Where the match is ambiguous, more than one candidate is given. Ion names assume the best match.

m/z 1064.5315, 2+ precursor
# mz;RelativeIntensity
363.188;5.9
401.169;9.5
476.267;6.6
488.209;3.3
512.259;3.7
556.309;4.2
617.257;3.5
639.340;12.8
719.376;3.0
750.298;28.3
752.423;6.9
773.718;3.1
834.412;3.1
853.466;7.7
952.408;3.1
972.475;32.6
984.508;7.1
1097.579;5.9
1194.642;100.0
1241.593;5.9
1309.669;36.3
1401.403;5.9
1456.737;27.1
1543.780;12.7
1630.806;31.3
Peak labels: y3 +TDK at 363.188; y4 +L at 476.267; y5 +Y at 639.340; y6 +L at 752.423; y7 +T at 853.466; y8 +M at 984.508; y9 +L at 1097.579; y10 +P at 1194.642; y11 +D at 1309.669; y12 +F at 1456.737; y13 +S at 1543.780; y14 +S at 1630.806; y17(2+) +PSE at 972.475; internal-PSES at 401.169; internal-PLMTLY at 719.376
Matches:
- ALPSESSFDPLMTLYLTDK (prob. 0.99)
Modifications: none
Elemental formula: C96H150N20O32S
Theoretical neutral mass: 2127.0446 Da
Error: +1.8 ppm
Intensity explained: 83%
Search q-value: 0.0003
From protein: Dihydroorotase, mitochondrial (PYR4, O04904)
Organism: Arabidopsis thaliana
Measured neutral mass: 2127.048 Da

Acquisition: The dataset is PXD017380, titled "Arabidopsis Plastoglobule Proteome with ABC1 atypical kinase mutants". The analysed material came from Arabidopsis thaliana. Sample conditions: strain: Col-0; time: 2.5 weeks growth; medium: soil, 16 hour photoperiod. Proteins were subjected to digestion with trypsin. The mass spectrometer used for acquisition was Q Exactive.